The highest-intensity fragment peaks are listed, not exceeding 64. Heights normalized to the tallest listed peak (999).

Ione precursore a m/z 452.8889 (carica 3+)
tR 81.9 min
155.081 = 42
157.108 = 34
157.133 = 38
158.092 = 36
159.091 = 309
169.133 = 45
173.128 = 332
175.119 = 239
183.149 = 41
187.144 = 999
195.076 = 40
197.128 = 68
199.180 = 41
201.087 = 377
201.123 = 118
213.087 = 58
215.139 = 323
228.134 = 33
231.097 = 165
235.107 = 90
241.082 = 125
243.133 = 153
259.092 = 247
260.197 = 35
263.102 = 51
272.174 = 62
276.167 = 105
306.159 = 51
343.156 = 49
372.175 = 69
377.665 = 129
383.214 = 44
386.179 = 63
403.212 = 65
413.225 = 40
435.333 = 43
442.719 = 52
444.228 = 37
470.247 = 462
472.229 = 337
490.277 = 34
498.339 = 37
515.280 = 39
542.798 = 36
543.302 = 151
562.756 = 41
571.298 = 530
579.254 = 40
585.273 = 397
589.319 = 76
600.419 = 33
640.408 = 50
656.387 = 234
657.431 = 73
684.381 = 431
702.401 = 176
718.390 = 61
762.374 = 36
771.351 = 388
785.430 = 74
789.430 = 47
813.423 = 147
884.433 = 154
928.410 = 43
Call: TLEELWDGHTR
Certainty: 99%
Calculated mass: 1355.6470 Da
Precursor mass error: -1.6 ppm
Share of listed intensity explained: 51%
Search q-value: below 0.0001
Protein: Autoinducer-binding transcriptional regulator, LuxR family (SPO1974, Q5LRZ6)
Organism: Ruegeria pomeroyi
Stretches of unproven order: T1-L2
Peaks accounted for: 157.108 (y_1-H2O), 158.092 (y_1-NH3), 159.091 (W immonium), 175.119 (y_1), 187.144 (a_2), 197.128 (b_2-H2O), 215.139 (b_2), 231.097 (int(EE-CO)), 241.082 (int(EE-H2O)), 243.133 (int(LE)), 259.092 (int(EE)), 276.167 (y_2), 372.175 (int(LEE)), 377.665 (y_6-NH3++), 386.179 (y_6++), 413.225 (y_3), 442.719 (y_7++), 470.247 (y_4), 562.756 (y_9-H2O++), 585.273 (y_5), 771.351 (y_6), 884.433 (y_7)
Probable second peptide in the scan: RWEVLEA [z=2] - 472.229 (b_3), 571.298 (b_4), 684.381 (b_5), 813.423 (b_6)

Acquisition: Species in the dataset: Alteromonas macleodii and Ruegeria pomeroyi DSS-3. Sample details: strain: DSS-3; material: cells; medium: acetate. Protein cleavage by trypsin. Instrument: Orbitrap Fusion.